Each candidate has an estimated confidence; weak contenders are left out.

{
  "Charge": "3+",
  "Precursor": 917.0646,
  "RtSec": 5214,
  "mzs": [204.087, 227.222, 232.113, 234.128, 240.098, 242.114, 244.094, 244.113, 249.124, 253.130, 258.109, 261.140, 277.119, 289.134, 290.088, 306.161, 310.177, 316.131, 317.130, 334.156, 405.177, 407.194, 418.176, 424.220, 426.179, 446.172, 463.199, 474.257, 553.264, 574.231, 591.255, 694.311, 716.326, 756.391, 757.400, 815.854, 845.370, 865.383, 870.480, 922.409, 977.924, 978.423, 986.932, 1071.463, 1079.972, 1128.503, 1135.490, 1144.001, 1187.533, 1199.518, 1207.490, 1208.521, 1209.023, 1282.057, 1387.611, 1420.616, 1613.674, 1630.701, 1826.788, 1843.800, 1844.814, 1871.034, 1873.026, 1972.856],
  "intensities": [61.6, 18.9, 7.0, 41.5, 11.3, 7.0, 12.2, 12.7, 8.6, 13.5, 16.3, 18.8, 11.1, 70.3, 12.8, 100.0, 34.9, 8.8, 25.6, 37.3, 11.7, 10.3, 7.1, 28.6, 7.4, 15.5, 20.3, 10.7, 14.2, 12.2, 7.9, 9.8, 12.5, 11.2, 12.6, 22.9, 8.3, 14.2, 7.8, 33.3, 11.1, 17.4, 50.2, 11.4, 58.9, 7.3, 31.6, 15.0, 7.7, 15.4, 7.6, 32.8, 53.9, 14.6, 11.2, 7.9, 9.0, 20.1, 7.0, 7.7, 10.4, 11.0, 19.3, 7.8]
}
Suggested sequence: WFEQWENVNEAERGEEYENYK, 99%
PTMs: none
Molecular formula: C123H165N31O42
Error: -0.3 ppm
Matched intensity: 67%
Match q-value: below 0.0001
From protein: Inactive all-trans-retinol 13,14-reductase (retsatl, B0S6C5)
Location: 464-484
Protein's organism: Danio rerio
Neutral mass: 2748.172 Da
Labelled peaks: 240.098 (internal EQ-H2O) | 244.094 (internal EN) | 249.124 (internal FE-CO) | 258.109 (internal EQ) | 277.119 (internal FE) | 306.161 (a(2)) | 310.177 (y(2)) | 316.131 (internal WE) | 334.156 (b(2)) | 405.177 (internal FEQ) | 407.194 (y(3)-NH3) | 424.220 (y(3)) | 463.199 (b(3)) | 553.264 (y(4)) | 574.231 (b(4)-NH3) | 591.255 (b(4)) | 694.311 (y(11)++) | 716.326 (y(5)) | 815.854 (y(13)++) | 845.370 (y(6)) | 865.383 (y(14)++) | 922.409 (y(15)++) | 977.924 (y(16)-H2O++) | 978.423 (y(16)-NH3++) | 986.932 (y(16)++) | 1071.463 (y(17)-NH3++) | 1079.972 (y(17)++) | 1135.490 (y(18)-NH3++) | 1144.001 (y(18)++) | 1187.533 (y(9)) | 1199.518 (y(19)-H2O++) | 1208.521 (y(19)++) | 1209.023 (y(19)++ isotope) | 1282.057 (y(20)++) | 1387.611 (y(11)) | 1613.674 (y(13)-NH3) | 1630.701 (y(13)) | 1826.788 (y(15)-NH3) | 1843.800 (y(15)) | 1844.814 (y(15) isotope) | 1972.856 (y(16))

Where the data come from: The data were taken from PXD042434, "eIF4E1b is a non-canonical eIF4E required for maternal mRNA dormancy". Organism: Danio rerio. Anti-GFP agarose immunoprecipitation from oocyte or embryo lysates, on-bead tryptic digestion; nanoLC (PepMap C18, 120 min gradient) on Orbitrap Exploris 480 or Orbitrap Eclipse with FAIMS, data-dependent acquisition. Proteins were subjected to digestion with trypsin. Fragmentation mode: HCD.